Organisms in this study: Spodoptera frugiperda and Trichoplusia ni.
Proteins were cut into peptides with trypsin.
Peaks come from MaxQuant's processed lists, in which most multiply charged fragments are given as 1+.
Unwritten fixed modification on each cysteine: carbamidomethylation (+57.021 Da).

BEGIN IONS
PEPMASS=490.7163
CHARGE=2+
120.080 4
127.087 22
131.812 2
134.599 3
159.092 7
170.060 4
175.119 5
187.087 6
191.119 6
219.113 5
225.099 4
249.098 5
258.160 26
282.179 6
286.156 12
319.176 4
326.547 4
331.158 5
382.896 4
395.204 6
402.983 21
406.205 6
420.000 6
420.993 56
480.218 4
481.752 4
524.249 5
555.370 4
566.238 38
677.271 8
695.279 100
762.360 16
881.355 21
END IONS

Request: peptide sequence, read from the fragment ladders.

The precursor's neutral mass is 979.418 Da, given m/z 490.7163 and charge 2+.

y ions, from the C-terminus, starting at water plus a proton (19.018):
y1 175.119: +156.101 = R
y3 319.176: +144.057 = a gap consistent with G + S
y4 406.205: +87.029 = S
y5 566.238: +160.033 = C(+57.02)
y6 695.279: +129.041 = E
y7 881.355: +186.076 = W
Final y -> MH+: 99.07 = V

Sequence with mass gaps: VWECS(144.057 Da)R.

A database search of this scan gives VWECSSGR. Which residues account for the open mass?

SG accounts for the 144.057 gap (calc. 144.053).
Whole peptide: calculated 979.418 Da, measured 979.418.

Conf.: near certain, 99%
Peak assignments: 175.119 [y1]; 319.176 [y3]; 406.205 [y4]; 566.238 [y5]; 695.279 [y6]; 881.355 [y7]; 286.156 [b2]; 677.271 [y6-H2O]; 258.160 [a2]; 159.092 [imm(W)]